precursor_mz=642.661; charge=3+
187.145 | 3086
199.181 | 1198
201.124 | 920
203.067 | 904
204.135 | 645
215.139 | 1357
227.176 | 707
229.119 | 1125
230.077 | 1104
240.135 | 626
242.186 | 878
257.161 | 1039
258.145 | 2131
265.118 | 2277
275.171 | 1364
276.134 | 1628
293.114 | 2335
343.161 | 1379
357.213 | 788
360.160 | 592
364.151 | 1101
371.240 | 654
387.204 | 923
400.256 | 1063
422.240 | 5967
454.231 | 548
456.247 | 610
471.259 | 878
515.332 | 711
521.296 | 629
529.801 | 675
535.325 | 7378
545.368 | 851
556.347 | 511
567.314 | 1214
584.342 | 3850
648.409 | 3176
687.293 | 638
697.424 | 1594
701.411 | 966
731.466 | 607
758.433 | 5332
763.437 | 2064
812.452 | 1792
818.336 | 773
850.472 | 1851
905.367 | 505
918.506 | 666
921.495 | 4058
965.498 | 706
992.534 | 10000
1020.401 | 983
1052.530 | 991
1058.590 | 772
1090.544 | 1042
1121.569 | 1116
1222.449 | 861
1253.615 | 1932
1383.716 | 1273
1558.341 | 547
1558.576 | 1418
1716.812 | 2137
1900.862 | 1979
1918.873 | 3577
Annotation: 204.135 = y(2); 400.256 = y(4); 258.145 = y(5)(2+); 918.506 = y(9); 1253.615 = y(12); 215.139 = b(2); 422.240 = y(8)-18(2+); 187.145 = a(2)
Proposed sequence: TIEVMVYGDGAFKDPVGK (90%)
Molecular formula: C87H136N20O27S
Matched intensity: 16%
Cleavages seen: 6 of 17
Precursor neutral mass: 1924.961 Da
Order not shown by the fragments: T1-I2, E3-V6, Y7-D9, G10-K13, P15-V16, G17-K18
Further peaks fit a co-eluting peptide: YEAYGWQVLR [z=2] - 293.114 = b(2); 364.151 = b(3); 515.332 = y(4); 701.411 = y(5); 758.433 = y(6); 921.495 = y(7); 992.534 = y(8); 1121.569 = y(9)

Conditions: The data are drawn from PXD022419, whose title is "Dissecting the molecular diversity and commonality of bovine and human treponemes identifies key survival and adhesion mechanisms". Digestion was done with trypsin. The mass spectrometer was Q Exactive.